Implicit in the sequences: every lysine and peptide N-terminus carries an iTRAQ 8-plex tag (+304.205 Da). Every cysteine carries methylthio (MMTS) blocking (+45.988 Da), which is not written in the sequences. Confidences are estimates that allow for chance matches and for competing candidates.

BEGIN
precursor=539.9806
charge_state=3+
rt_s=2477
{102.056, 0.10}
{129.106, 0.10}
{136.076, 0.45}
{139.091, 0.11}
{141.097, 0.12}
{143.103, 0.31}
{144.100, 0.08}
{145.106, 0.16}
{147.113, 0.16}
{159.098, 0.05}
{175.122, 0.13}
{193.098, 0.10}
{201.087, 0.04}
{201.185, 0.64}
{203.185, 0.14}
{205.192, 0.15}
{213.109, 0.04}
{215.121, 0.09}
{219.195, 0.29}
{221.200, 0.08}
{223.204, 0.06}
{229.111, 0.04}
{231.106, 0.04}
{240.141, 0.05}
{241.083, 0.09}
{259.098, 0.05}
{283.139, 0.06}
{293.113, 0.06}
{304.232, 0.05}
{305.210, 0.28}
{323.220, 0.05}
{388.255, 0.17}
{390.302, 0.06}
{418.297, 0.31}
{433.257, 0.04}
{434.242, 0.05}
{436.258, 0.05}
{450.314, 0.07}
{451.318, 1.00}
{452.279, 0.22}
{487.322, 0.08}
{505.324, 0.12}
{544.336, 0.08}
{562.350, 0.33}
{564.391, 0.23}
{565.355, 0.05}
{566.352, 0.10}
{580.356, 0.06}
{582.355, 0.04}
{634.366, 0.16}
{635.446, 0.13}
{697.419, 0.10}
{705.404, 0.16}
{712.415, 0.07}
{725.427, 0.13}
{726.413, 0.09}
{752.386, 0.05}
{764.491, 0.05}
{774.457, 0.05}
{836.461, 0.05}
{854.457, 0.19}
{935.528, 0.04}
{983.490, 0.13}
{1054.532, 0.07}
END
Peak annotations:
immonium E: 102.06
immonium Y: 136.08
cleaved tag: 305.21
a1: 390.30
b1: 418.30
y1: 451.32
b2-H2O: 487.32
b2: 505.32
b3-H2O: 544.34
b3: 562.35
y3: 635.45
a4: 697.42
b4: 725.43
y4: 764.49
b5-H2O: 836.46
b5: 854.46
b6: 983.49
b7: 1054.53
Peptide: LSGYEEALK (0.99)
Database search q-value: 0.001; Protein: Cytoskeleton-associated protein 5 (CKAP5, Q14008); Species: Homo sapiens; Neutral mass: 1616.920 Da; Residues the ladder does not order: none

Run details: Organism: Homo sapiens. Cell lysate proteins digested and fractionated (apparently cation exchange, CEX fractions); 85 min LC gradient on a TripleTOF 5600. Conditions of this sample: strain: Calu-3; material: cells. The sample was digested using trypsin. Measurements were performed with TripleTOF 5600 as the instrument.